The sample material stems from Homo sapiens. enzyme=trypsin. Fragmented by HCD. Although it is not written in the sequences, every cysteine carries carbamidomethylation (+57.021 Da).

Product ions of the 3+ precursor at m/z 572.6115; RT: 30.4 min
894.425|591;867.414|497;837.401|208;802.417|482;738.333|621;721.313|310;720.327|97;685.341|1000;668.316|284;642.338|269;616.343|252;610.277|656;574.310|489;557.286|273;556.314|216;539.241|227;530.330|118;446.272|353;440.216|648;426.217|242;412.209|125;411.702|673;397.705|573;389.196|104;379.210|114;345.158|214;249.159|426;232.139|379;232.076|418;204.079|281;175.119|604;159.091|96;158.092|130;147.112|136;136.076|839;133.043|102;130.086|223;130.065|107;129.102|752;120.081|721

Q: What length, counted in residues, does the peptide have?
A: The peptide has 14 residues.

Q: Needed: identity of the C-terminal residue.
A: R = arginine.

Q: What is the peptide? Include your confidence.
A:
* (+43.01)-RLWADHGVQACFGR - almost certain

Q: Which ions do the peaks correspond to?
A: 175.119 = y1, 232.139 = y2, 379.210 = y3, 539.241 = y4, 610.277 = y5, 738.333 = y6, 837.401 = y7, 894.425 = y8, 685.341 = b5, 411.702 = b6^2+, 440.216 = b7^2+, 158.092 = y1-NH3, 721.313 = y6-NH3, 668.316 = b5-NH3, 204.079 = internal AC-CO, 232.076 = internal AC, 120.081 = imm F, 133.043 = imm C(cam), 159.091 = imm W